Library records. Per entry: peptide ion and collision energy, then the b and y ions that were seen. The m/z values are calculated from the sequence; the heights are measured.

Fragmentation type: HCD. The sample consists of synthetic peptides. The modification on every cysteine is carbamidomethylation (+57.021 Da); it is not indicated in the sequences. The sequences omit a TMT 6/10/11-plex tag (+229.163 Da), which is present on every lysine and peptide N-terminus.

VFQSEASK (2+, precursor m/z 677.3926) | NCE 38
1025.547 (56) = y7
978.509 (9) = b7
891.477 (17) = b6
878.478 (22) = y6
820.440 (28) = b5
750.419 (46) = y5
691.398 (16) = b4
663.387 (22) = y4
604.366 (36) = b3
534.345 (47) = y3
476.307 (44) = b2
463.308 (36) = y2
376.276 (33) = y1
329.239 (100) = b1

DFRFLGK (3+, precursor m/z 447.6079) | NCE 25
693.450 (6) = y4
546.381 (5) = y3
498.813 (100) = y6^2
454.763 (2) = b5^2
433.297 (16) = y2
398.221 (2) = b4^2
376.276 (2) = y1
345.197 (48) = b1
324.687 (9) = b3^2

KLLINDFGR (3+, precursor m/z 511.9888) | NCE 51
947.531 (4) = y8
834.447 (4) = y7
721.363 (5) = y6
700.512 (5) = b2
608.279 (9) = y5
587.428 (15) = b1
578.379 (7) = b6^2
520.865 (5) = b5^2
494.236 (7) = y4
463.844 (10) = b4^2
407.302 (35) = b3^2
379.209 (100) = y3
350.760 (39) = b2^2
294.218 (46) = b1^2
232.140 (18) = y2
175.119 (85) = y1

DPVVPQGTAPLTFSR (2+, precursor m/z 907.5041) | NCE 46
1469.811 (14) = y14
1372.758 (1) = y13
1273.690 (4) = y12
1174.621 (27) = y11
1094.604 (1) = b9
1077.569 (4) = y10
1023.567 (2) = b8
949.510 (10) = y9
892.489 (3) = y8
791.441 (7) = y7
720.404 (15) = y6
640.387 (33) = b4
623.351 (3) = y5
541.318 (56) = b3
510.267 (6) = y4
442.250 (42) = b2
409.219 (9) = y3
345.197 (100) = b1
262.151 (4) = y2
175.119 (16) = y1

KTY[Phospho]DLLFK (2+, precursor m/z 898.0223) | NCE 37
1419.769 (14) = b7
1272.701 (24) = b6
1208.617 (24) = y7
1159.616 (16) = b5
1107.569 (4) = y6
1046.532 (70) = b4
931.505 (4) = b3
864.539 (9) = y5
749.512 (76) = y4
710.388 (4) = b7^2
688.476 (12) = b2
636.854 (10) = b6^2
636.428 (25) = y3
587.428 (55) = b1
580.312 (10) = b5^2
523.770 (15) = b4^2
523.344 (67) = y2
376.276 (100) = y1

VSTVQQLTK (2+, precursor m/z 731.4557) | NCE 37
1133.673 (13) = y8
1086.636 (4) = b8
1046.641 (4) = y7
985.588 (7) = b7
945.593 (5) = y6
872.504 (20) = b6
846.525 (12) = y5
744.445 (16) = b5
718.466 (14) = y4
616.387 (17) = b4
590.407 (16) = y3
517.318 (23) = b3
477.323 (100) = y2
416.271 (14) = b2
376.276 (45) = y1
329.239 (31) = b1

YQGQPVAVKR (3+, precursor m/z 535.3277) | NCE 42
1211.742 (3) = y9
1083.684 (12) = y8
1072.599 (4) = b8
1026.662 (3) = y7
973.530 (8) = b7
902.493 (7) = b6
898.604 (50) = y6
803.425 (2) = b5
801.551 (6) = y5
715.432 (28) = b9^2
706.372 (99) = b4
702.482 (22) = y4
631.445 (7) = y3
606.375 (41) = y9^2
578.314 (52) = b3
542.345 (22) = y8^2
532.377 (8) = y2
521.292 (54) = b2
513.835 (5) = y7^2
449.805 (47) = y6^2
401.279 (2) = y5^2
393.234 (56) = b1
351.745 (10) = y4^2
316.226 (6) = y3^2
266.692 (5) = y2^2
175.119 (100) = y1

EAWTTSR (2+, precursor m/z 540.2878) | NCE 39
905.457 (10) = b6
818.425 (12) = b5
721.363 (31) = y6
717.377 (24) = b4
650.326 (10) = y5
616.329 (34) = b3
464.246 (10) = y4
430.250 (50) = b2
363.199 (9) = y3
359.213 (48) = b1
262.151 (13) = y2
175.119 (100) = y1

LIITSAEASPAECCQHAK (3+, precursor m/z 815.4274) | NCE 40
1329.624 (10) = y9
1232.571 (5) = y8
1161.534 (5) = y7
1115.651 (14) = b9
1032.492 (10) = y6
1028.619 (21) = b8
957.582 (43) = b7
872.461 (12) = y5
828.539 (36) = b6
757.502 (37) = b5
712.430 (10) = y4
670.470 (37) = b4
665.316 (7) = y9^2
616.789 (3) = y8^2
584.372 (59) = y3
581.271 (2) = y7^2
569.422 (61) = b3
516.749 (6) = y6^2
456.338 (95) = b2
447.313 (97) = y2
436.734 (3) = y5^2
376.276 (100) = y1
343.254 (88) = b1
292.690 (11) = y3^2

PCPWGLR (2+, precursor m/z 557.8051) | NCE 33
940.491 (29) = b6
827.407 (50) = b5
788.387 (9) = y6
770.386 (22) = b4
628.357 (21) = y5
584.306 (3) = b3
487.254 (44) = b2
288.203 (3) = y2
175.119 (100) = y1